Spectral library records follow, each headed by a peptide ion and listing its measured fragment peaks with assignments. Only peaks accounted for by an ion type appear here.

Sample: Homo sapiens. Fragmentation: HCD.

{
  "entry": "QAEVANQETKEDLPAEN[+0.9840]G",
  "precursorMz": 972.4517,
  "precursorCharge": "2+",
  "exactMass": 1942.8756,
  "mz_array": [101.072, 102.056, 169.098, 172.109, 183.077, 191.067, 200.103, 298.140, 302.098, 312.120, 320.108, 329.147, 411.190, 413.167, 428.215, 488.200, 499.252, 601.279, 663.797, 724.330, 812.894, 877.402, 963.449, 963.922, 1074.494, 1326.572, 1438.675, 1439.655, 1516.661],
  "intensity_array": [3, 4, 10, 5, 3, 12, 15, 31, 20, 4, 11, 18, 4, 15, 6, 100, 6, 3, 5, 5, 4, 4, 16, 13, 4, 4, 4, 14, 5],
  "ann": ["a1", "Imm-E", "int(PA)", "a2", "b2-NH3", "y2", "b2", "int(PAE)", "y3-H2O", "b3-NH3", "y3", "b3", "b4-NH3", "int(PAEN[+0.9840])", "b4", "y5", "b5", "y6", "b12-NH3²⁺", "b7-NH3", "b15²⁺", "b16²⁺", "p-H2O²⁺", "p-NH3²⁺", "y10", "b12-NH3", "b13-H2O", "b13-NH3", "y14"]
}
Assignment confidence: almost certain, 99%

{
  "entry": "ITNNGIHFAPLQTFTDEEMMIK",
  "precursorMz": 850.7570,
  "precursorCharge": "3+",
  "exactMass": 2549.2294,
  "mz_array": [110.073, 120.082, 129.104, 130.088, 147.115, 183.151, 187.146, 211.147, 212.106, 215.142, 217.085, 221.131, 229.096, 230.117, 245.080, 249.126, 260.200, 285.136, 339.206, 346.129, 356.175, 374.124, 390.137, 391.242, 440.259, 475.174, 483.221, 484.757, 500.252, 505.164, 522.284, 524.282, 524.770, 533.284, 589.825, 651.329, 653.857, 654.357, 677.811, 695.378, 704.385, 722.408, 750.399, 780.373, 783.379, 869.478, 880.443, 895.400, 897.472, 940.514, 950.498, 951.486, 968.507, 996.449, 1065.561, 1143.519, 1150.648, 1161.619, 1178.646, 1226.550, 1244.569, 1306.707, 1355.609, 1372.628, 1389.737, 1582.767],
  "intensity_array": [10, 34, 8, 11, 21, 21, 27, 17, 11, 20, 5, 26, 6, 7, 5, 12, 19, 8, 31, 6, 9, 12, 5, 21, 6, 9, 5, 11, 6, 8, 22, 5, 5, 12, 5, 17, 6, 8, 9, 11, 8, 5, 19, 26, 6, 6, 7, 43, 27, 7, 7, 18, 100, 99, 16, 50, 6, 6, 40, 6, 57, 13, 14, 10, 6, 8],
  "ann": ["Imm-H", "Imm-F", "y1-H2O", "y1-NH3", "y1", "int(PL-CO)", "a2", "int(PL)", "int(QT-H2O)", "b2", "int(TD)", "int(TF-CO)", "int(NN)", "int(QT)", "int(DE)", "int(TF)", "y2", "int(HF)", "int(PLQ)", "int(TDE)", "int(HFA)", "int(DEE)", "int(EEM)", "y3", "int(PLQT)", "int(TDEE)", "b5-NH3", "b9²⁺", "b5", "int(DEEM)", "y4", "b10-H2O²⁺", "b10-NH3²⁺", "b10²⁺", "b11²⁺", "y5", "b12²⁺", "b12²⁺ iso1", "y11-H2O²⁺", "b13-H2O²⁺", "b13²⁺", "a7", "b7", "y6", "y13-NH3²⁺", "a8", "b8-NH3", "y7", "b8", "a9", "b9-H2O", "b9-NH3", "b9", "y8", "b10", "y9", "a11", "b11-NH3", "b11", "y10-H2O", "y10", "b12", "y11-NH3", "y11", "b13-H2O", "y13"]
}
Assignment confidence: almost certain, 99%

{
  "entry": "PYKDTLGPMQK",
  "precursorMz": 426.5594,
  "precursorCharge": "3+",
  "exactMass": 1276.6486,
  "mz_array": [129.103, 130.087, 136.077, 147.113, 195.114, 233.130, 252.136, 257.164, 258.147, 261.126, 275.173, 280.648, 294.146, 303.154, 350.688, 357.161, 389.218, 406.211, 414.183, 420.555, 420.892, 436.730, 503.266, 504.256, 560.289, 581.801, 587.287, 590.809, 605.297, 673.385, 775.411],
  "intensity_array": [90, 17, 7, 21, 3, 11, 24, 5, 10, 3, 7, 19, 10, 4, 13, 3, 5, 19, 6, 5, 5, 4, 38, 13, 100, 5, 6, 21, 4, 4, 5],
  "ann": ["y1-H2O", "y1-NH3", "Imm-Y", "y1", "b3²⁺", "a2", "y4²⁺", "y2-H2O", "y2-NH3", "b2", "y2", "y5²⁺", "b5-H2O²⁺", "b5²⁺", "b6-H2O²⁺", "int(PMQ)", "b3", "y3", "int(GPMQ)", "p-H2O³⁺", "p-H2O³⁺ iso1", "b8²⁺", "y4", "b4", "y5", "y10-H2O²⁺", "b5-H2O", "y10²⁺", "b5", "y6", "b7"]
}
Assignment confidence: almost certain, 99%

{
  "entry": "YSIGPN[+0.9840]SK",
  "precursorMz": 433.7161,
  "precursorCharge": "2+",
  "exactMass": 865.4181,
  "mz_array": [129.102, 130.087, 136.076, 147.112, 213.087, 223.108, 233.093, 234.145, 251.103, 270.108, 346.178, 349.173, 383.193, 446.226, 485.237, 503.248, 616.328, 703.363],
  "intensity_array": [15, 3, 100, 6, 3, 48, 3, 43, 25, 5, 4, 6, 7, 23, 5, 62, 47, 39],
  "ann": ["y1-H2O", "y1-NH3", "Imm-Y", "y1", "int(PN[+0.9840])", "a2", "b2-H2O", "y2", "b2", "int(GPN[+0.9840])", "b3-H2O", "y3", "int(IGPN[+0.9840])", "y4", "y5-H2O", "y5", "y6", "y7"]
}
Assignment confidence: almost certain, 99%